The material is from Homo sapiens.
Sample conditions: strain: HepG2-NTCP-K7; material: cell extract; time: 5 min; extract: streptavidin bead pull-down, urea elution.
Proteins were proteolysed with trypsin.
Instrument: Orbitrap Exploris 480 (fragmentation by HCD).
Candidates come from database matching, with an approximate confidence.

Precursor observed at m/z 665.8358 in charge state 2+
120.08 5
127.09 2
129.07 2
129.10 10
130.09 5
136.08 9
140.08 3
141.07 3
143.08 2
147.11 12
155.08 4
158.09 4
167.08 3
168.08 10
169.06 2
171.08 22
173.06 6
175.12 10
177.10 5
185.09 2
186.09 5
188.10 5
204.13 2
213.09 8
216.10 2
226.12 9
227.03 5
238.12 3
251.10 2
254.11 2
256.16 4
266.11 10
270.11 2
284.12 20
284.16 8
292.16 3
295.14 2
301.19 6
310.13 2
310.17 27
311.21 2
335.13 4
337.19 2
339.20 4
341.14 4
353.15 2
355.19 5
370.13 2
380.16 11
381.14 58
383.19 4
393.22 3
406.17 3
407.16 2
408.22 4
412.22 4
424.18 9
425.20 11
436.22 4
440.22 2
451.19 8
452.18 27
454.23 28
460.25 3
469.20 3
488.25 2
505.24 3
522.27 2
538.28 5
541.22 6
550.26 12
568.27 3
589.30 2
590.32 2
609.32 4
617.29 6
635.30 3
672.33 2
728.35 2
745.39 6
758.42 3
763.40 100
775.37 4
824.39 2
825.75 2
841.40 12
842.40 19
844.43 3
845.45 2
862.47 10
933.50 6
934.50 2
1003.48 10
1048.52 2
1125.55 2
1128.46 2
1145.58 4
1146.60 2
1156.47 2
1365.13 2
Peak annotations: [(127.09, "int GP-CO"), (129.07, "int GA"), (129.10, "y1-H2O"), (130.09, "y1-NH3"), (136.08, "Imm-Y"), (147.11, "y1"), (155.08, "int GP"), (158.09, "a2"), (168.08, "b2-H2O"), (169.06, "b2-NH3"), (185.09, "int PD-CO"), (186.09, "b2"), (213.09, "int PD"), (226.12, "int PGA"), (266.11, "b3-NH3"), (270.11, "int GPD"), (284.12, "int PDA"), (292.16, "y2-H2O"), (310.17, "y2"), (339.20, "int PGAL"), (341.14, "int GPDA"), (380.16, "b4-H2O"), (381.14, "b4-NH3"), (383.19, "int PDAV"), (425.20, "y3"), (451.19, "b5-H2O"), (452.18, "b5-NH3"), (454.23, "int PGALD"), (469.20, "b5"), (538.28, "y4"), (550.26, "b6-H2O"), (568.27, "b6"), (609.32, "y5"), (617.29, "int PGALDY"), (745.39, "y7-H2O"), (763.40, "y7"), (775.37, "b9-H2O"), (845.45, "y8-NH3"), (862.47, "y8"), (933.50, "y9"), (1003.48, "b11-H2O"), (1048.52, "y10"), (1145.58, "y11")]
Likeliest peptide: QGPDAVPGALDYK - 99%
Molecular formula: C59H91N15O20 | Mass error: +0.4 ppm | Explained intensity: 68% | Protein match: Alpha-actinin-4 (ACTN4, O43707) | Organism: Homo sapiens | Neutral mass: 1329.657 Da | Termini: one end was not made by the enzyme